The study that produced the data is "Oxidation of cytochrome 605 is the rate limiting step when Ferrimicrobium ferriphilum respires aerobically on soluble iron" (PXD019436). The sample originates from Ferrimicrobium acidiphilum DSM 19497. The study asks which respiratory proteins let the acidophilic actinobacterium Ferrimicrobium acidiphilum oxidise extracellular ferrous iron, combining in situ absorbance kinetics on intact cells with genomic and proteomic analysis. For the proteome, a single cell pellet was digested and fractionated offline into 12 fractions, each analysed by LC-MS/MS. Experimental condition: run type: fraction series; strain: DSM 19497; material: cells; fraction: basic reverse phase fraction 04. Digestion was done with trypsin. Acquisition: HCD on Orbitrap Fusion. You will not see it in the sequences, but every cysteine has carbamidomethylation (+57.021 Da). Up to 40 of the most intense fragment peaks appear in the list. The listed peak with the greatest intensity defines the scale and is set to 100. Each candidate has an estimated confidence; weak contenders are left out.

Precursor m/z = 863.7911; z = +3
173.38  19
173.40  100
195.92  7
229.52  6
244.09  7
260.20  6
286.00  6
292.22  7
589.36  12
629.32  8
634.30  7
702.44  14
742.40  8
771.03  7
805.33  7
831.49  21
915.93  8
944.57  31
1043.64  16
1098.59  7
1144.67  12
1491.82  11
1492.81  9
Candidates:
1. ADVQ[Deamidated]TLLDQISEMTVIELSELLK (confidence 80%)
Measured neutral mass: 2588.351 Da
Marked peaks: 944.57 [y8] | 831.49 [y7] | 1043.64 [y9] | 702.44 [y6] | 589.36 [y5] | 1144.67 [y10] | 1491.82 [y13] | 742.40 [b7] | 629.32 [b6] | 1098.59 [b10] | 244.09 [internal DQ] | 260.20 [y2]